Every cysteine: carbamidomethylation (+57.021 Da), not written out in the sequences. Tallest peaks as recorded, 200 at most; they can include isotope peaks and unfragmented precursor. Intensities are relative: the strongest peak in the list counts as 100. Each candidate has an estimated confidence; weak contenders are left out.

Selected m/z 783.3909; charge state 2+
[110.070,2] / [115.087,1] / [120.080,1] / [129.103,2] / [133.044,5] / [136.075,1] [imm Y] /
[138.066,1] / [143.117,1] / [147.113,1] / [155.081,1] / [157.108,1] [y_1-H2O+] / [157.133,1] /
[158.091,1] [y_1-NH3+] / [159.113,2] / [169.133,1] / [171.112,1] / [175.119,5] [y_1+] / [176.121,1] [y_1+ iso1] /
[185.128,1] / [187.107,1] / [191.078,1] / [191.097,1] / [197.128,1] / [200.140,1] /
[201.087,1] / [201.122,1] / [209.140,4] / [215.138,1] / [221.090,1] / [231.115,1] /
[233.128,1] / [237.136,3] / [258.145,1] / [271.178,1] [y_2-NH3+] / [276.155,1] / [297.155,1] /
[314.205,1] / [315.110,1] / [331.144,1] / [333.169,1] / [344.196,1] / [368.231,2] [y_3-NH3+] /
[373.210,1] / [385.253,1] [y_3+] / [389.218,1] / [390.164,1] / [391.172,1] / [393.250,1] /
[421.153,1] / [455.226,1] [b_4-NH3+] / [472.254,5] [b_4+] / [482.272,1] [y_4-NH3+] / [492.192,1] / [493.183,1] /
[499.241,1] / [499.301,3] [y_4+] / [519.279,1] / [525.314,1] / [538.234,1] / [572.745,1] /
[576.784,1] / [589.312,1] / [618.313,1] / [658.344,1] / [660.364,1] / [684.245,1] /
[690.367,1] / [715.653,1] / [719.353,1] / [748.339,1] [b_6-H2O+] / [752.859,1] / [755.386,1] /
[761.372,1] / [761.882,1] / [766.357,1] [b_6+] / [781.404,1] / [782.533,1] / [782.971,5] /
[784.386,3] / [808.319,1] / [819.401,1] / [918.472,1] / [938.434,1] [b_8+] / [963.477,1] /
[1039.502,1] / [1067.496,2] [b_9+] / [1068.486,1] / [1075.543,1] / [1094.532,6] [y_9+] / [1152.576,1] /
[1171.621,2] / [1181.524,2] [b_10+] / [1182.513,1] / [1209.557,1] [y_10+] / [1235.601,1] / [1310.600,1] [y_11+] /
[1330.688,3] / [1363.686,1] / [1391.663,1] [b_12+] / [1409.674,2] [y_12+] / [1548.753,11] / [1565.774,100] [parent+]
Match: RVTDMYTAENPLR
Confidence: 0.99
PTMs: none; Monoisotopic mass: 1564.7668 Da; Share of listed intensity explained: 64%; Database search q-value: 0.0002; Species: Streptomyces rimosus; Precursor neutral mass: 1564.767 Da; Residues the ladder does not order: M5-Y6, T7-A8, P11-L12

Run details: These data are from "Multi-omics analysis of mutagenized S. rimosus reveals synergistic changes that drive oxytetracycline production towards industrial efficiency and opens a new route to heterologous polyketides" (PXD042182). The sample derives from Streptomyces rimosus subsp. rimosus. Sample conditions: material: cells. Digested with trypsin. Instrument used: Q Exactive HF. Fragment m/z values are singly charged equivalents where a charge could be assigned, and as recorded otherwise.